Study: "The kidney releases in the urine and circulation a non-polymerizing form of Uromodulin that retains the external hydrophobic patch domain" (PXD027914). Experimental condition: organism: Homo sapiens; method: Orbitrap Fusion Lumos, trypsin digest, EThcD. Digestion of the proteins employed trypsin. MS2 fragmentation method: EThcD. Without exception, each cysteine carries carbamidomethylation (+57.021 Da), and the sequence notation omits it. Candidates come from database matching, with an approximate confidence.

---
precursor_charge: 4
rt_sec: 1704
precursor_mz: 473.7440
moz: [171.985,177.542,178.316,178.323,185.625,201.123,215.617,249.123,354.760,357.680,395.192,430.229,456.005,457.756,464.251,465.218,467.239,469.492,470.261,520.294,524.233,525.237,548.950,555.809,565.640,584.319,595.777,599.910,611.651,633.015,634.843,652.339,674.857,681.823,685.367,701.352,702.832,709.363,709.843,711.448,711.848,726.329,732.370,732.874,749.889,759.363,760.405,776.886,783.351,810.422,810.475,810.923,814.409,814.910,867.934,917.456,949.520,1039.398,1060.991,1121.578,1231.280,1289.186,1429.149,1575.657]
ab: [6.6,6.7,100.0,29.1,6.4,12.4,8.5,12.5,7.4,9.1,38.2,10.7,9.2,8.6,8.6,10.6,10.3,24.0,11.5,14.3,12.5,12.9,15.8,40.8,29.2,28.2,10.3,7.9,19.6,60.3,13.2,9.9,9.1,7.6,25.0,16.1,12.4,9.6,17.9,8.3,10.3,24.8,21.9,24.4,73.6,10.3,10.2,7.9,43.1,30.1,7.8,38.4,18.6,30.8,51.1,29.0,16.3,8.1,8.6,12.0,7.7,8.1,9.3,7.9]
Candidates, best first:
* FTEETTGKPLQVDRDR, probability 0.99
PTMs: none
Elemental formula: C80H130N24O29
Monoisotopic mass: 1890.9436 Da
Error: +1.8 ppm
Matched intensity: 46%
Backbone bonds with an ion: 11 of 15
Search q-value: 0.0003
Precursor neutral mass: 1890.947 Da
Order not shown by the fragments: F1-T2, K8-L10, Q11-V12
Labelled peaks: z13++ at 749.889, c15++ at 867.934, c7 at 783.351, z9++ at 555.809, c14++ iso1 at 810.923, c3 at 395.192, z14++ iso1 at 814.910, c14++ at 810.422, z10++ at 584.319, z12++ at 685.367, c6 at 726.329, c13++ iso1 at 732.874, c13++ at 732.370, z14++ at 814.409, z11++ at 634.843, b2 at 249.123, c4 at 524.233, c10 at 1121.578, z3 at 430.229, c12++ at 674.857, z3++ at 215.617